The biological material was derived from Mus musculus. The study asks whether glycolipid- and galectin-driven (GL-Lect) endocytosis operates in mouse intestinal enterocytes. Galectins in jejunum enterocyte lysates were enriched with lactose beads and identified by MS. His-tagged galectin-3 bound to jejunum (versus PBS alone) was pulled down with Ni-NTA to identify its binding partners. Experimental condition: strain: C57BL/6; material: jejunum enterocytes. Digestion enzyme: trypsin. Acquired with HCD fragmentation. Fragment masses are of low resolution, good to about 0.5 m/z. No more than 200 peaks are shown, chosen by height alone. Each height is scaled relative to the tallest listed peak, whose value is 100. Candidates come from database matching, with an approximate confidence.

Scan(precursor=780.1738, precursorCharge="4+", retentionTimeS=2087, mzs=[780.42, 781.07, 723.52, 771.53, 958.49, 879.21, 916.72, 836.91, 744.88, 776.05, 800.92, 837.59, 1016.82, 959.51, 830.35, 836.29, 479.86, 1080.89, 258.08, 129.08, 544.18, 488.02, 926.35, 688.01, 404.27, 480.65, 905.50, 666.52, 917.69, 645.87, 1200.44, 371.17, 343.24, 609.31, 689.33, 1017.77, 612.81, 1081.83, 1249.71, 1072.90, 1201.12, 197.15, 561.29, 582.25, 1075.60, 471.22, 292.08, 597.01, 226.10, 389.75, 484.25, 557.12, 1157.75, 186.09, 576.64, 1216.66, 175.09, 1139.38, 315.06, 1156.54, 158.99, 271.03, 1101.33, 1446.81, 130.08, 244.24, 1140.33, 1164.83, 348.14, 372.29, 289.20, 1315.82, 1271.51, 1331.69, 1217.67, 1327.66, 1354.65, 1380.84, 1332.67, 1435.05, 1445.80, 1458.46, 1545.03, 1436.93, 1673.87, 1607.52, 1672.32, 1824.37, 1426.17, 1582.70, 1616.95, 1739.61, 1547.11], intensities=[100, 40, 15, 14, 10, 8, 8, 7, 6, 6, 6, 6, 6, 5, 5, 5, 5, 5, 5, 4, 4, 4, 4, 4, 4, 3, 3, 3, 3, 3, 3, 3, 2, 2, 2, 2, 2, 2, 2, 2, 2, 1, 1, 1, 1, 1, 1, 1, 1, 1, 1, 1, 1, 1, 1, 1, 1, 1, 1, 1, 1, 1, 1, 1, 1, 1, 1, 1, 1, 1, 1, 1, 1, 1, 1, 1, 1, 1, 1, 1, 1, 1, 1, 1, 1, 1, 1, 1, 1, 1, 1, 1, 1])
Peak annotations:
y1 175.09
y3 404.27
y8 958.49
y8^2+ 479.86
y10 1249.71
y12 1445.80
y12^2+ 723.52
y14^2+ 830.35
y18^2+ 1072.90
y20^2+ 1156.54
y20^3+ 771.53
y22^3+ 836.29
y23^3+ 879.21
y24^3+ 916.72
b3 258.08
b4 371.17
b4^2+ 186.09
b5 484.25
b10^2+ 488.02
b12 1216.66
b12^2+ 609.31
b13^2+ 666.52
b16^2+ 836.91
b19^2+ 1016.82
b20^2+ 1080.89
b25^3+ 905.50
a4 343.24
parent-H2O^4+ 776.05
b4 iso1 372.29
y8 iso1 959.51
b12 iso1 1217.67
Sequence: AADIIKGHPALEDKNVPVYKPQTLDTQR (0.99)
Elemental formula: C138H225N39O43
Error: +1.4 ppm
Bond coverage: 15 of 27
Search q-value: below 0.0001
Source protein: Choline dehydrogenase, mitochondrial (Chdh, Q8BJ64)
Organism: Mus musculus